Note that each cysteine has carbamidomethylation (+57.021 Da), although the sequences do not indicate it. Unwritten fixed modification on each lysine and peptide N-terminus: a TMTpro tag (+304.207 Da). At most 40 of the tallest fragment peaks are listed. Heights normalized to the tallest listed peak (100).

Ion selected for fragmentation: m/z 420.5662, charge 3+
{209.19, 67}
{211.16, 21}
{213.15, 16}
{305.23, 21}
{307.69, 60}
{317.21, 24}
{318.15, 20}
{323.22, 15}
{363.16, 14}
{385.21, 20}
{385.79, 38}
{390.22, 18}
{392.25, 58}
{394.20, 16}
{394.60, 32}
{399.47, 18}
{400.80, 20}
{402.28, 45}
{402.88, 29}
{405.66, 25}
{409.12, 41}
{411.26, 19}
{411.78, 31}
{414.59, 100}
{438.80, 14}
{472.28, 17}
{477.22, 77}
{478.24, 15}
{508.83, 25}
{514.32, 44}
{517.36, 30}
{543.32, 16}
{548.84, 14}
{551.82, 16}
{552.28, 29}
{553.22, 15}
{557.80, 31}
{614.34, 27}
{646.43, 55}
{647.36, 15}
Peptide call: LVEHCAAR
Confidence: 0.99
Alternatives: none close
Elemental formula: C47[13C]7H91N15[15N]2O15S
Calculated mass: 1258.6777 Da
Precursor mass error: -0.7 ppm
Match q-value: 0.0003
Source protein: Signal transduction response regulator (KY5_2257c, A0A291Q709)
Precursor neutral mass: 1258.677 Da
Order not shown by the fragments: L1-V2
Assigned peaks: 414.59 (prec-H2O+++), 477.22 (y4), 307.69 (y5++), 392.25 (b4++), 646.43 (b3), 517.36 (b2), 614.34 (y5), 317.21 (y3), 390.22 (a1), 472.28 (b5++), 543.32 (b7++), 647.36 (b3 13C), 478.24 (y4 13C)

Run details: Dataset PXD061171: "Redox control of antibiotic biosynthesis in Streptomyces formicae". Sampled organism(s): Streptomyces formicae. Proteins were subjected to digestion with trypsin. Instrument used: Orbitrap Eclipse. Fragmentation used: CID. Fragment m/z values are accurate only to about 0.5.